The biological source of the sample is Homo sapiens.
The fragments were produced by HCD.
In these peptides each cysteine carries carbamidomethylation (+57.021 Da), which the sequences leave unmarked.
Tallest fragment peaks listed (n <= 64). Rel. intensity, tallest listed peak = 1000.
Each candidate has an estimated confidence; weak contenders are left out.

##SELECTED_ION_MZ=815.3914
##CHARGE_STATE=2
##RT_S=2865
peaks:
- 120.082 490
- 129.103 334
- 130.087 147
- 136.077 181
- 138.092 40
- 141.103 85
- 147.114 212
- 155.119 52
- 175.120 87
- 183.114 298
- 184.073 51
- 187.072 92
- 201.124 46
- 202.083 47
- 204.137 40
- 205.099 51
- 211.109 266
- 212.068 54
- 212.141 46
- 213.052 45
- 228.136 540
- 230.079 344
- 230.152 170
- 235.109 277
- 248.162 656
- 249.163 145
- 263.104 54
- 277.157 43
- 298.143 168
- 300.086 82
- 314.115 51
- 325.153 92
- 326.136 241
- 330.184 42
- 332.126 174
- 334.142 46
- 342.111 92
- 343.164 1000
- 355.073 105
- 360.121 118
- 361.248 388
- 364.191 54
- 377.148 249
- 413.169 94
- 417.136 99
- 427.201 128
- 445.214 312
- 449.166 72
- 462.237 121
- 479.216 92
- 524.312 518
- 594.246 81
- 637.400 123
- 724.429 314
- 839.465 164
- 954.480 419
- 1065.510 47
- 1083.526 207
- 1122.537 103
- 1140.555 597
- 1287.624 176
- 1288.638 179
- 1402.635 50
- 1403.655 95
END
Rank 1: INDFGEDDSLYITK
Confidence in the match: almost certain
PTMs: none
Theoretical neutral mass: 1628.7570 Da
Explained intensity: 80%
Bond coverage: 12 of 13
From protein: Follistatin-related protein 4 (FSTL4, Q6MZW2)
Organism: Homo sapiens
Measured neutral mass: 1628.768 Da
Order not shown by the fragments: I1-N2
Fragment annotation:
  120.082 imm. F
  129.103 y1-H2O
  130.087 y1-NH3
  136.077 imm. Y
  147.114 y1
  183.114 SL-H2O internal
  187.072 GE internal
  201.124 SL internal
  202.083 ND-CO internal
  205.099 FG internal
  211.109 b2-NH3
  228.136 b2
  230.079 ND internal
  230.152 y2-H2O
  235.109 DF-CO internal
  248.162 y2
  249.163 LY-CO internal
  263.104 DF internal
  277.157 LY internal
  325.153 b3-H2O
  326.136 b3-NH3
  334.142 FGE internal
  343.164 b3
  361.248 y3
  364.191 SLY internal
  377.148 NDF internal
  479.216 DSLY internal
  524.312 y4
  637.400 y5
  724.429 y6
  839.465 y7
  954.480 y8
  1065.510 y9-H2O
  1083.526 y9
  1122.537 y10-H2O
  1140.555 y10
  1287.624 y11
  1288.638 y11 13C
  1402.635 y12